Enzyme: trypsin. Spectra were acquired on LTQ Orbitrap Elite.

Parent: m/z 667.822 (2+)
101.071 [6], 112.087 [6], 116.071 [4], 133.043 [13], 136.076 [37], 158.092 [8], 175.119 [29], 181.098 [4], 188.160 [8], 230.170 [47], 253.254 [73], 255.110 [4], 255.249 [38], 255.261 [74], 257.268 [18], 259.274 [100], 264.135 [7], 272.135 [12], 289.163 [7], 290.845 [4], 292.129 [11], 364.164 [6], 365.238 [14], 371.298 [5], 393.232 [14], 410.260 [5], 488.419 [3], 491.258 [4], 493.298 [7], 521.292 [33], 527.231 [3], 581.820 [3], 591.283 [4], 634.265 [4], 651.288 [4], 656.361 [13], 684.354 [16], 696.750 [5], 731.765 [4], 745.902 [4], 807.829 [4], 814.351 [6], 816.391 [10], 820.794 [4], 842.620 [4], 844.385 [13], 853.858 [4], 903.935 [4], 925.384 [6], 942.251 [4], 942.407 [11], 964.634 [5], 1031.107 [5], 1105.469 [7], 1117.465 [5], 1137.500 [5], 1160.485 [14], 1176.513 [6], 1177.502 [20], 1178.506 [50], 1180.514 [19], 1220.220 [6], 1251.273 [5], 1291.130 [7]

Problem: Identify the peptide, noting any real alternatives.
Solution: (tmt)-YQYC(cam)TTNR (confidence 0.99)

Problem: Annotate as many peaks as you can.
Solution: 101.071 -> Imm-Q, 112.087 -> Imm-R-NH3, 133.043 -> Imm-C(cam), 136.076 -> Imm-Y, 158.092 -> y1-NH3, 175.119 -> y1, 230.170 -> tag ion, 272.135 -> y2-NH3, 289.163 -> y2, 365.238 -> a1, 393.232 -> b1, 491.258 -> y4, 493.298 -> a2, 521.292 -> b2, 634.265 -> y5-NH3, 651.288 -> y5, 656.361 -> a3, 684.354 -> b3, 814.351 -> y6, 816.391 -> a4, 844.385 -> b4, 925.384 -> y7-NH3, 942.407 -> y7